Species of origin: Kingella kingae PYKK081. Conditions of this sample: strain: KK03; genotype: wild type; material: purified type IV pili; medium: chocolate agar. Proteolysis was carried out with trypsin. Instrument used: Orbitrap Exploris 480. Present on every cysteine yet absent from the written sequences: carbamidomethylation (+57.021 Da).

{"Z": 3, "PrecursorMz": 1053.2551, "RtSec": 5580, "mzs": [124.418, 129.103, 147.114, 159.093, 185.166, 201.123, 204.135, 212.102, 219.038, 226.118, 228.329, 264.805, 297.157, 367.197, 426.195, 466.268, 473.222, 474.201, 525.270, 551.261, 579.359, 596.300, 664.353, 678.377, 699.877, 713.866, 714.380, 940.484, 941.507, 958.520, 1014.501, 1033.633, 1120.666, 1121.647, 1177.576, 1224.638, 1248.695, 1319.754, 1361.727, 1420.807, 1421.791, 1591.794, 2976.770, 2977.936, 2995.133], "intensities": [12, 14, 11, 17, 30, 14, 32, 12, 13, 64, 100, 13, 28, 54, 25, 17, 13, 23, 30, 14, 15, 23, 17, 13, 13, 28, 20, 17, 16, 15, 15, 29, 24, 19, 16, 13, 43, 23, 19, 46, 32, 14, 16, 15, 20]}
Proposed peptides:
1) VIPQAEVASKFPVSNAVTAQSDLLLLVYGK: fairly confident
PTMs: none
Elemental formula: C145H237N35O43
Theoretical neutral mass: 3156.7435 Da
Mass error: +0.0 ppm
Protein match: Tfp pilus assembly protein PilW (NCTC10529_01295, A0AAX2J5G7)
Position in protein: 114-143
Protein's organism: Kingella kingae
Neutral mass: 3156.743 Da
Order not fixed by the main ion series: V1-V17, A19-Q20, D22-L25
Peak annotations:
367.197 y3
1420.807 y13
204.135 y2
525.270 int PQAEV
185.166 a2
1033.633 y9
297.157 int PQA
1120.666 y10
1319.754 y12
466.268 y4
579.359 y5
129.103 y1-H2O
147.114 y1